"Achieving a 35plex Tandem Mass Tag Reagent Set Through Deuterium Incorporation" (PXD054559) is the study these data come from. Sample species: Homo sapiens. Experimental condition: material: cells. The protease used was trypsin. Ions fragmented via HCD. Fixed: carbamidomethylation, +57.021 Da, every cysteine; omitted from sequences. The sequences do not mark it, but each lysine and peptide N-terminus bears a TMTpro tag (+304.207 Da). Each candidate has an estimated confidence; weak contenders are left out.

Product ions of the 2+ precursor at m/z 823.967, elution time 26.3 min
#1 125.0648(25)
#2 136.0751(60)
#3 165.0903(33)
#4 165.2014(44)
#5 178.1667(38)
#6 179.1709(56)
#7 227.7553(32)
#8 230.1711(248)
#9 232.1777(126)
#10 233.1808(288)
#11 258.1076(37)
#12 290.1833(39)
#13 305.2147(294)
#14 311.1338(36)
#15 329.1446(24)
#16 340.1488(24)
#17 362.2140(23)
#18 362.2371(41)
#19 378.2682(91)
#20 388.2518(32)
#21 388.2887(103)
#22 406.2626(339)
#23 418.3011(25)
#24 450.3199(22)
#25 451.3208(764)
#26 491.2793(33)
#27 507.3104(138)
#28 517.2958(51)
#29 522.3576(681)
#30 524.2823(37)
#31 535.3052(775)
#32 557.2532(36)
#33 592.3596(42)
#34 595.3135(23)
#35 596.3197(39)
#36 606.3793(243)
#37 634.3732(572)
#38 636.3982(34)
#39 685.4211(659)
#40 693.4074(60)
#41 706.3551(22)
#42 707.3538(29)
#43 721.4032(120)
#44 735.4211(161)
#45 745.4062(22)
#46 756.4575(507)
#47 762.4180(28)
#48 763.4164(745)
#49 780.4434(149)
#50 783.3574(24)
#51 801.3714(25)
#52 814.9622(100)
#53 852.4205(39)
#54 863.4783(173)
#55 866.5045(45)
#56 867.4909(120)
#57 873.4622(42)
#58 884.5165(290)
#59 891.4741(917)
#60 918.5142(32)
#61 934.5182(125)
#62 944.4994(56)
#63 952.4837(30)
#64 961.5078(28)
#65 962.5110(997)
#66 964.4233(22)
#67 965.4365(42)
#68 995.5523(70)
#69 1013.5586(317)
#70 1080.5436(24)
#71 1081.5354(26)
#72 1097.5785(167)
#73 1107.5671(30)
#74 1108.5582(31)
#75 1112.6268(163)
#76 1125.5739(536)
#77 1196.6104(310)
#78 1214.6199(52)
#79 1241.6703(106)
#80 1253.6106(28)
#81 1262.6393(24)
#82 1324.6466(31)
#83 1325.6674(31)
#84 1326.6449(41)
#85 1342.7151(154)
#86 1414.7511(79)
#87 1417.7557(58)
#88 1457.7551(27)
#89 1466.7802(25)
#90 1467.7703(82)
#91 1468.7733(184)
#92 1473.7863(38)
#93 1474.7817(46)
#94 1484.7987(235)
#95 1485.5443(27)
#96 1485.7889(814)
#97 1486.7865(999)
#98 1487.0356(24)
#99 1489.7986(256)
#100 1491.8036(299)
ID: TEVEQAYAK - 0.99
Modified residues: only the fixed ones
Calculated mass: 1645.9172 Da
Intensity explained: 65%
Bonds covered: 8 of 8
Protein match: Cdc42-interacting protein 4 (TRIP10, Q15642)
Residues: 36-44
Taxon: Homo sapiens
Precursor neutral mass: 1645.919 Da
Residues whose order the peaks leave open: none
Labelled peaks:
136.0751,imm(Y)
258.1076,int(EQ)
305.2147,tag ion
311.1338,int(EQA-H2O)
329.1446,int(EQA)
378.2682,a1+
406.2626,b1+
451.3208,y1+
507.3104,a2+
517.2958,b2-H2O+
522.3576,y2+
535.3052,b2+
606.3793,a3+
634.3732,b3+
685.4211,y3+
735.4211,a4+
745.4062,b4-H2O+
756.4575,y4+
763.4164,b4+
814.9622,p-H2O++
863.4783,a5+
867.4909,y5-NH3+
873.4622,b5-H2O+
884.5165,y5+
891.4741,b5+
934.5182,a6+
944.4994,b6-H2O+
962.5110,b6+
995.5523,y6-H2O+
1013.5586,y6+
1097.5785,a7+
1107.5671,b7-H2O+
1108.5582,b7-NH3+
1112.6268,y7+
1125.5739,b7+
1196.6104,b8+
1241.6703,y8+